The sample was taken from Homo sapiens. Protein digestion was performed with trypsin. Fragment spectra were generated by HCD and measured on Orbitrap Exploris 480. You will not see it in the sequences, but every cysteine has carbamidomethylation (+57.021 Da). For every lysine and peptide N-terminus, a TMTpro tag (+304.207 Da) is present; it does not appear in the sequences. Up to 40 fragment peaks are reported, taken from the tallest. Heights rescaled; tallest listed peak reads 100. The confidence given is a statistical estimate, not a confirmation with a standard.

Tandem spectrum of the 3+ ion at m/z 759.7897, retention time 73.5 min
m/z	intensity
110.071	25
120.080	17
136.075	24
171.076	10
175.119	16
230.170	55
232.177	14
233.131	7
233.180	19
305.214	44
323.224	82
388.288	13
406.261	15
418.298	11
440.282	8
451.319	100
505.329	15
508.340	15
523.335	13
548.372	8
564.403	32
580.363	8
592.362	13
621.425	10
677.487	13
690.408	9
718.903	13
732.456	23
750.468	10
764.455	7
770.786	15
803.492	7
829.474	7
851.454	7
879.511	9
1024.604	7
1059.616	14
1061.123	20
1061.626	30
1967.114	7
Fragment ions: 136.075 = imm. Y, 305.214 = intact tag, 406.261 = b(1), 451.319 = y(1), 505.329 = b(2), 508.340 = y(2), 621.425 = y(3), 690.408 = b(4), 732.456 = y(4)-H2O, 750.468 = y(4), 764.455 = b(8) 2+, 803.492 = b(5), 879.511 = y(5)
Putative peptide: TVGQLYKEQ[Deamidated]LGK
Reliability: 99%
Calculated monoisotopic mass: 2276.3562 Da; Precursor error: -3.9 ppm; Bonds covered: 9 of 11; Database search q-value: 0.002; Source protein: Myosin-11 (MYH11, P35749); Position in protein: 652-663; Taxon: Homo sapiens